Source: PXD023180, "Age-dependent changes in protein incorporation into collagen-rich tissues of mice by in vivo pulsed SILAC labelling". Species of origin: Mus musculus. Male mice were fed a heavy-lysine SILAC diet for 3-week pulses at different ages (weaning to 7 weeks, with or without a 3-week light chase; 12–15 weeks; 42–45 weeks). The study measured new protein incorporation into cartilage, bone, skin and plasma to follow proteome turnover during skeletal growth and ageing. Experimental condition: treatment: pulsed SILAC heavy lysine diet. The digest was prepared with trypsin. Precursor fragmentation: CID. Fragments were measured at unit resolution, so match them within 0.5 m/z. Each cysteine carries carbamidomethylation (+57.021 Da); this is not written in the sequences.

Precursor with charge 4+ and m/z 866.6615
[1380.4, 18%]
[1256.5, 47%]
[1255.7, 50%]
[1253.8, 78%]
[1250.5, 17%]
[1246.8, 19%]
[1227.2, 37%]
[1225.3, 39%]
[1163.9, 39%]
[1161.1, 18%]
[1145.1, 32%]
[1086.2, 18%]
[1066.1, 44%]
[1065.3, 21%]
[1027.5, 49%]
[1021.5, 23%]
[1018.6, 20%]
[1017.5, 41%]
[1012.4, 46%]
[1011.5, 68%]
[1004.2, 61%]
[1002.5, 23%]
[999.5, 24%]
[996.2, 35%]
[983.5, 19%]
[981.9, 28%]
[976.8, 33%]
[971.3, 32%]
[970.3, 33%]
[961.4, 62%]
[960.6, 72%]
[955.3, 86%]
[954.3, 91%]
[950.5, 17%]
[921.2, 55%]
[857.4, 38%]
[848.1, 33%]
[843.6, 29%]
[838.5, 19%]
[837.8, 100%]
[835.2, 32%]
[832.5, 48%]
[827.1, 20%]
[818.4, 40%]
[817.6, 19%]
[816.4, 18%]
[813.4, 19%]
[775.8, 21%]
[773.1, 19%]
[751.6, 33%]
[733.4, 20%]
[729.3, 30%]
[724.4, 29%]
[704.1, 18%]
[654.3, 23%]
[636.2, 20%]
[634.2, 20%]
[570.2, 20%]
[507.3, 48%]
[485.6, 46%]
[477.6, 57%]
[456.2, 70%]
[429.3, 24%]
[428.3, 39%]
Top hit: unknown
Neutral mass: 3462.617 Da